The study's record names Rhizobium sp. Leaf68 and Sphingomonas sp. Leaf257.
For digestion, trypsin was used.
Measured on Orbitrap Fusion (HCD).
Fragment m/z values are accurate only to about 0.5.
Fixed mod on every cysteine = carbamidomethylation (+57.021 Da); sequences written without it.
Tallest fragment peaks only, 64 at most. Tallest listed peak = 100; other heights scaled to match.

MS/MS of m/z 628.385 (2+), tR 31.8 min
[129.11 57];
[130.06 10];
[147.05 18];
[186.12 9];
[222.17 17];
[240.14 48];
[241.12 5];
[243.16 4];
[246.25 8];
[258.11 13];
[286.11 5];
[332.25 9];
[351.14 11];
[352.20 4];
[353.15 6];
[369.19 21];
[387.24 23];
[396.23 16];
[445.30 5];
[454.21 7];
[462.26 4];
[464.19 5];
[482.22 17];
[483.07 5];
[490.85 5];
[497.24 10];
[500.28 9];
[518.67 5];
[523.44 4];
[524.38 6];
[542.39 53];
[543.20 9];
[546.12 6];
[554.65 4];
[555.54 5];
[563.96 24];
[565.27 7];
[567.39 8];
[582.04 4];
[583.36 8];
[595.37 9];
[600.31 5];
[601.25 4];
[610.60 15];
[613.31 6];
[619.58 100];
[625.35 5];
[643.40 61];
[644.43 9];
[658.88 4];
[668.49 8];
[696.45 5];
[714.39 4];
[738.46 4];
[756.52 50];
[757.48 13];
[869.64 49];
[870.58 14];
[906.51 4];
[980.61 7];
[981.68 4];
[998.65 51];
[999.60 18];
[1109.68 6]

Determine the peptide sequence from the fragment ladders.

At charge 2+, a precursor m/z of 628.385 gives a neutral mass of 1254.755 Da.

The y-ion series, read from the C-terminus, with a start of 19.018 (water plus a proton):
y1 147.05: +128.03 = K/Q
y3 332.25: +185.20 = a gap, perhaps A + N, or G + K/Q
y4 445.30: +113.05 = L/I
y5 542.39: +97.09 = P
y6 643.40: +101.01 = T
y7 756.52: +113.12 = L/I
y8 869.64: +113.12 = L/I
y9 998.65: +129.01 = E
Step from the last y ion to MH+: 257.11 = a gap, perhaps A + W, or C(+57.02) + P, or E + K/Q, or R + T

b ions: N-terminus first, starting mass one proton (1.007):
b2 258.11: +257.10 = a gap, perhaps A + W, or C(+57.02) + P, or E + K/Q, or R + T
b3 387.24: +129.13 = E
b4 500.28: +113.04 = L/I
b5 613.31: +113.03 = L/I
b6 714.39: +101.08 = T

That gives [257.10]ELLTPL[185.20](K/Q); these steps do not settle the rest. Read L as L or I.

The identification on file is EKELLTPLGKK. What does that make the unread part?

Gap 257.10 -> EK (257.138)
Gap 185.20 -> GK (185.116)
The whole peptide comes to 1254.755 Da, against 1254.755 measured.

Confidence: high, 99%
Ion assignments:
mz,ion
147.05,y1
332.25,y3
445.30,y4
542.39,y5
643.40,y6
756.52,y7
869.64,y8
998.65,y9
563.96,y10(2+)
258.11,b2
387.24,b3
500.28,b4
613.31,b5
714.39,b6
129.11,y1-18
524.38,y5-18
625.35,y6-18
738.46,y7-18
980.61,y9-18
240.14,b2-18
369.19,b3-18
482.22,b4-18
595.37,b5-18
696.45,b6-18
906.51,b8-18
619.58,prec-18(2+)
483.07,b4-18 13C
543.20,y5 13C
644.43,y6 13C
757.48,y7 13C
870.58,y8 13C
999.60,y9 13C